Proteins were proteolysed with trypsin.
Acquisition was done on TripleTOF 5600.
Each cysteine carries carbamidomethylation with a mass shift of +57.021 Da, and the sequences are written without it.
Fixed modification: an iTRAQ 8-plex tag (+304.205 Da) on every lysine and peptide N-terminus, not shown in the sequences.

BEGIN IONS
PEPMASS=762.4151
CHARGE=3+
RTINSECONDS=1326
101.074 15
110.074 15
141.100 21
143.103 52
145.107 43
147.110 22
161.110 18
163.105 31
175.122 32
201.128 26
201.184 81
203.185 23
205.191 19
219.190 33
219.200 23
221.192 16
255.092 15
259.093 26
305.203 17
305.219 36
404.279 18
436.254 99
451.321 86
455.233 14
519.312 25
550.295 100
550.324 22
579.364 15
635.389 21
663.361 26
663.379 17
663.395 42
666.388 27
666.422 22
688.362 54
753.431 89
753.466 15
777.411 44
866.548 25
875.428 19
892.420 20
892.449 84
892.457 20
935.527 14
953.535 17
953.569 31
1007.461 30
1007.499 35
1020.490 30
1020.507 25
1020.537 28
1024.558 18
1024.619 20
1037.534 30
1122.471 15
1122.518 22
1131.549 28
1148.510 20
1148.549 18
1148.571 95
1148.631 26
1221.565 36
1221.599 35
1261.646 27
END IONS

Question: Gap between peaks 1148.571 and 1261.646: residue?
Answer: The peaks are 113.075 apart, matching leucine or isoleucine (L/I) with residue mass 113.084.

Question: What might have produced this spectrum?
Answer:
1. MNLNDQQLASLSSQK	confident, 99%

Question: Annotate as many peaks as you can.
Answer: 436.254 (b1), 451.321 (y1), 550.295 (b2), 635.389 (a3), 663.379 (b3), 666.422 (y3), 753.431 (y4), 777.411 (b4), 875.428 (b5-NH3), 892.449 (b5), 953.569 (y6), 1020.507 (b6), 1131.549 (b7-NH3), 1148.571 (b7), 1261.646 (b8)

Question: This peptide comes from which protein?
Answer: peptidylprolyl isomerase (Ahy_B07g088718, A0A444YFA4), residues 452 to 466 (shared; other genes: 1).

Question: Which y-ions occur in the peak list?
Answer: y1, y3, y4 and y6.